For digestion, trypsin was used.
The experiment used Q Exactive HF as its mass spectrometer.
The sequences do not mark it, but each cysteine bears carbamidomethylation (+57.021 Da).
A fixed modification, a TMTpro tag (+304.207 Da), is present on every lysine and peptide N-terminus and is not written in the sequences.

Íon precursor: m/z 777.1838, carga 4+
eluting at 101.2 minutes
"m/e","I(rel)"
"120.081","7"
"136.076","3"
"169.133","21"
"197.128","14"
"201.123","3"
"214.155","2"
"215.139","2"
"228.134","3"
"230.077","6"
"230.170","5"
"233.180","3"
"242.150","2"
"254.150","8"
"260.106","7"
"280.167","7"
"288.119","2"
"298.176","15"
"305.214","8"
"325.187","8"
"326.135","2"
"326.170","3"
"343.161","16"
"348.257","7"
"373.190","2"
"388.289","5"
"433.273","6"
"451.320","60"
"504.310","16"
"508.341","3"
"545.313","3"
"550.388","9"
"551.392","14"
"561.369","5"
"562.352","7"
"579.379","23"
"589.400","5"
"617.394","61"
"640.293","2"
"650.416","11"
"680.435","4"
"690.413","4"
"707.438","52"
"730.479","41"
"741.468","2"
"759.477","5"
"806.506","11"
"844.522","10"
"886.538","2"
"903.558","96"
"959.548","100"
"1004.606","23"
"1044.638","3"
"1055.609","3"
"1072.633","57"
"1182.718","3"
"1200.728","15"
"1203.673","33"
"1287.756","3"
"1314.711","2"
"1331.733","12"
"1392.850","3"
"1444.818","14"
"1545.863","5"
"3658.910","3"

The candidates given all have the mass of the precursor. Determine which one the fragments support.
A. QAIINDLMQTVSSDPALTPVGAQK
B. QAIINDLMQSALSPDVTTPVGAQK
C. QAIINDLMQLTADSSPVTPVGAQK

Option C. b and y ions matched in the spectrum: 16 for A, 16 for B and 20 for C.

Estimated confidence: confident
Peak labels:
y1 +K 451.32
y2 +Q 579.38
y3 +A 650.42
y4 +G 707.44
y5 +V 806.51
y6 +P 903.56
y7 +T 1004.61
y9 +PV 1200.73
y10 +S 1287.76
b1 +Q 433.27
b2 +A 504.31
b3 +I 617.39
b4 +I 730.48
b5 +N 844.52
b6 +D 959.55
b7 +L 1072.63
b8 +M 1203.67
b9 +Q 1331.73
b10 +L 1444.82
b11 +T 1545.86
y2-H2O 561.37
y2-NH3 562.35
y4-NH3 690.41
y6-NH3 886.54
y9-H2O 1182.72
b7-NH3 1055.61
b9-NH3 1314.71
a3 589.40
a7 1044.64
internal PV-CO 169.13
internal PV 197.13
internal VT 201.12
internal QL-CO 214.16
internal LT 215.14
internal IN 228.13
internal ND 230.08
internal QL 242.15
internal PVG 254.15
internal MQ 260.11
internal PVT-H2O 280.17
internal TAD 288.12
internal PVT 298.18
internal PVGA 325.19
internal IND 343.16
internal LMQ 373.19
intact tag 305.21